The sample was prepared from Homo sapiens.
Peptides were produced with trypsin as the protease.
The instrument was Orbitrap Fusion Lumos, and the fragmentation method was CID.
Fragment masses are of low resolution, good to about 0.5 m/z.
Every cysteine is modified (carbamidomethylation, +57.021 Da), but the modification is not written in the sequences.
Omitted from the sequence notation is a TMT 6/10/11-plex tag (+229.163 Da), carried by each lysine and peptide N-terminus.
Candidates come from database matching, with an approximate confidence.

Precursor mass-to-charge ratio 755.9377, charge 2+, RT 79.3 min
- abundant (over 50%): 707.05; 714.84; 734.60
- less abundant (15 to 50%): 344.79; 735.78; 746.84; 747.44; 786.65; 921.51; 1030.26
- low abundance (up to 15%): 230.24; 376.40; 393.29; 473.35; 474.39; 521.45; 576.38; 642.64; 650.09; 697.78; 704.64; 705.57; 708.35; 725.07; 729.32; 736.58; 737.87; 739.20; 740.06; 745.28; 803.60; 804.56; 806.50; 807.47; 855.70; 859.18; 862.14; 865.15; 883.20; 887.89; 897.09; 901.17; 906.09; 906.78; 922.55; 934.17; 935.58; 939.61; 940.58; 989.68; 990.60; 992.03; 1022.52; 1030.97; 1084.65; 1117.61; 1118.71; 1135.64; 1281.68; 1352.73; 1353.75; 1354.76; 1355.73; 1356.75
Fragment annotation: y1 +K at 376.40; b4 at 707.05; b7 +DIS at 1022.52; b8 +L at 1135.64; y7-NH3 at 989.68; b8-NH3 at 1118.71; prec-H2O^2+ at 746.84
First choice: FQAMDISLK
Confidence in the match: fair
Also possible: YQGEVQSLK with an M+1 precursor (speculative)
Measured neutral mass: 1509.861 Da